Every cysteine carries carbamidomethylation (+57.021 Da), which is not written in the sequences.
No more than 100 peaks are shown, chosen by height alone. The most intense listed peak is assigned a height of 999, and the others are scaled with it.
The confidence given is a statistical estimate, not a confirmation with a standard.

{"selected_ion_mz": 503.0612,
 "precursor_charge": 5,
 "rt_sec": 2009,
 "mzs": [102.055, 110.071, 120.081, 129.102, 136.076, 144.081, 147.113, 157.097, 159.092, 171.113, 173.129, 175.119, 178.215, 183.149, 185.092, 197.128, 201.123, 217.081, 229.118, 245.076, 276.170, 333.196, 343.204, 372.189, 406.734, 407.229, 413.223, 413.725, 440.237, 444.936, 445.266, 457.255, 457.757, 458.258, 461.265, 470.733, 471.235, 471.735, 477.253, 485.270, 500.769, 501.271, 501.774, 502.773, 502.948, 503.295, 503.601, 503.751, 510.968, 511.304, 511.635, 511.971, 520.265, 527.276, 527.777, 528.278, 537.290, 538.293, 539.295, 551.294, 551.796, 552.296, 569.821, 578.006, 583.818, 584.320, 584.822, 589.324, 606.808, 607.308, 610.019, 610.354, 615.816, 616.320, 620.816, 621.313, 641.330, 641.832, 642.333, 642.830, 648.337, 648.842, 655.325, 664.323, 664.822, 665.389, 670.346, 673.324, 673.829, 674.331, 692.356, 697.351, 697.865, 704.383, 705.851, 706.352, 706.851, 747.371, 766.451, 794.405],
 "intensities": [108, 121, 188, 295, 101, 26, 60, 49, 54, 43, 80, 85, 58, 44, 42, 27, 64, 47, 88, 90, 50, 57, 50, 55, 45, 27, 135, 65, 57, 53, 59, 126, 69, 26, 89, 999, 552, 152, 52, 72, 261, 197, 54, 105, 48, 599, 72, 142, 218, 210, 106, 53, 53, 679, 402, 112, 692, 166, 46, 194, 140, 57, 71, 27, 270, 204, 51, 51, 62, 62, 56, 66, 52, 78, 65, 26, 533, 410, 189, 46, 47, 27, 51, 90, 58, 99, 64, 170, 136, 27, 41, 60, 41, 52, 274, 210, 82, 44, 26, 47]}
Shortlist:
* DRPRSVNDLLDETSTFKPGHAR (99%)
PTMs: none; Formula: C106H171N35O36; Calculated monoisotopic mass: 2510.2626 Da; Error: +2.8 ppm; Backbone bonds with an ion: 13 of 21; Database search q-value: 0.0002; Precursor neutral mass: 2510.270 Da
Peak labels: 102.055 -> immonium E, 110.071 -> immonium H, 120.081 -> immonium F, 175.119 -> y1, 201.123 -> internal DL-CO, 217.081 -> internal DE-CO, 229.118 -> internal DL, 245.076 -> internal DE, 276.170 -> internal FK, 333.196 -> y6++, 343.204 -> internal RSV, 406.734 -> y7++, 407.229 -> y7++ M+1, 413.223 -> b7++, 413.725 -> b7++ M+1, 440.237 -> y4, 457.255 -> y8++, 457.757 -> y8++ M+1, 458.258 -> y8++ M+2, 470.733 -> b8++, 471.235 -> b8++ M+1, 471.735 -> b8++ M+2, 500.769 -> y9++, 501.271 -> y9++ M+1, 501.774 -> y9++ M+2, 520.265 -> y5-NH3, 527.276 -> b9++, 527.777 -> b9++ M+1, 528.278 -> b9++ M+2, 537.290 -> y5, 538.293 -> y5 M+1, 539.295 -> y5 M+2, 551.294 -> y10++, 551.796 -> y10++ M+1, 552.296 -> y10++ M+2, 583.818 -> b10++, 584.320 -> b10++ M+1, 584.822 -> b10++ M+2, 606.808 -> y11-H2O++, 607.308 -> y11-NH3++, 615.816 -> y11++, 616.320 -> y11++ M+1, 641.330 -> b11++, 641.832 -> b11++ M+1, 642.333 -> b11++ M+2, 642.830 -> b11++ M+3, 664.323 -> y12-H2O++, 664.822 -> y12-H2O++ M+1, 665.389 -> y6, 673.324 -> y12++, 673.829 -> y12++ M+1, 674.331 -> y12++ M+2, 697.351 -> b12-NH3++, 697.865 -> b12-NH3++ M+1, 705.851 -> b12++, 706.352 -> b12++ M+1, 706.851 -> b12++ M+2

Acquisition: The sample: run type: standard; material: synthetic tryptic peptide pool. Run on Orbitrap Fusion ETD, fragmented with HCD. The peptides are synthetic standards.